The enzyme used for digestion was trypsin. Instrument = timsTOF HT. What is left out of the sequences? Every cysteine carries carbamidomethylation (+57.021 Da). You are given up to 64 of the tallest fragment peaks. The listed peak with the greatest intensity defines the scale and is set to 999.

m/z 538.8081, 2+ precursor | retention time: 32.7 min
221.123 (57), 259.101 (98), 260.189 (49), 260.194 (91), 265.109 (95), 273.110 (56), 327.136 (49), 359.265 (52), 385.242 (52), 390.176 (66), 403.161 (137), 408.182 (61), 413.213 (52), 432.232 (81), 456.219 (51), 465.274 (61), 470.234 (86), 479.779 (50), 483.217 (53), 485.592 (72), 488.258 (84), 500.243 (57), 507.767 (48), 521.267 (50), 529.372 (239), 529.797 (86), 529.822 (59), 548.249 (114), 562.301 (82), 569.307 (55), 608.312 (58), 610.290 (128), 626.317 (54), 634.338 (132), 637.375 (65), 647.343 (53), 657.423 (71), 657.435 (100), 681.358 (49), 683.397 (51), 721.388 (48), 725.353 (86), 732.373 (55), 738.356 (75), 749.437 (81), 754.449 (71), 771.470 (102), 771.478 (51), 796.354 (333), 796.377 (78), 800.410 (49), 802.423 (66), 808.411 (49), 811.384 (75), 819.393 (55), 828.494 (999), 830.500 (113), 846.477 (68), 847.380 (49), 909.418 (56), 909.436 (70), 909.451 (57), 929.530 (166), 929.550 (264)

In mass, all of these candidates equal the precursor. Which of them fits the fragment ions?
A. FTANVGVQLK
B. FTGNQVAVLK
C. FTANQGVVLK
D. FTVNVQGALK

Candidate B. Matched b and y ions by option: 4 for A, 9 for B, 5 for C and 4 for D.

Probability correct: 0.99
Peak labels:
  260.194 y2
  359.265 y3
  529.372 y5
  657.435 y6
  771.470 y7
  828.494 y8
  929.550 y9
  465.274 y9^2
  548.249 b5
  754.449 y7-17
  403.161 b4-17
  529.797 precursor-18^2
  413.213 internal-NQVA